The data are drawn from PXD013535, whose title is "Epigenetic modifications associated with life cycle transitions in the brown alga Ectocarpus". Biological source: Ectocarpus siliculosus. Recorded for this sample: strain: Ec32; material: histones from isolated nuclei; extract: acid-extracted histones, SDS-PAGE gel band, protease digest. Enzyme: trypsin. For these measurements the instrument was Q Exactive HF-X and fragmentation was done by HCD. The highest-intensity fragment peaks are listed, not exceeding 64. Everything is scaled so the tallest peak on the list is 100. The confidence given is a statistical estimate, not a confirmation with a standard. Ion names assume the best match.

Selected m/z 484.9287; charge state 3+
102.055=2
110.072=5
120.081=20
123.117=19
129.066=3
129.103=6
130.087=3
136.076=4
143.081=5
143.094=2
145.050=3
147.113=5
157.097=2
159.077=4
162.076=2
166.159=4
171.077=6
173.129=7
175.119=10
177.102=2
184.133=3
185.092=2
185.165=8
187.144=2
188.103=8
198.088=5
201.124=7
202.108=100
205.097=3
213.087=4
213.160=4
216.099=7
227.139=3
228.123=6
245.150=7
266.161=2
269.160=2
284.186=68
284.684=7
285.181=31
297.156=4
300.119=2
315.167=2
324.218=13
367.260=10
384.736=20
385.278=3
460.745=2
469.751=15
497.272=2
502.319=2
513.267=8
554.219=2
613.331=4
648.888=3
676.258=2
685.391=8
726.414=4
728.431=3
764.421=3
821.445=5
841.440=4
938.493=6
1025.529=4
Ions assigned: [(102.055, "imm E"), (110.072, "imm H"), (129.103, "y1-H2O+"), (130.087, "y1-NH3+"), (147.113, "y1+"), (188.103, "a2+"), (198.088, "b2-H2O+"), (216.099, "b2+"), (266.161, "y2-H2O+"), (297.156, "b3-H2O+"), (315.167, "b3+"), (460.745, "y8-H2O++"), (469.751, "y8++"), (497.272, "b5-H2O+"), (513.267, "y9++"), (613.331, "y5+"), (726.414, "y6+"), (841.440, "y7+"), (938.493, "y8+"), (1025.529, "y9+")]
Leading candidate: NTVISPDLESLHK
Match confidence: confident, 99%
Formula: C63H105N17O22 | Calculated monoisotopic mass: 1451.7620 Da | Error: +1.6 ppm | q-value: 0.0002 | Protein match: glutathione dehydrogenase (ascorbate) (Esi_0041_0089, D8LMV2) | Protein's organism: Ectocarpus siliculosus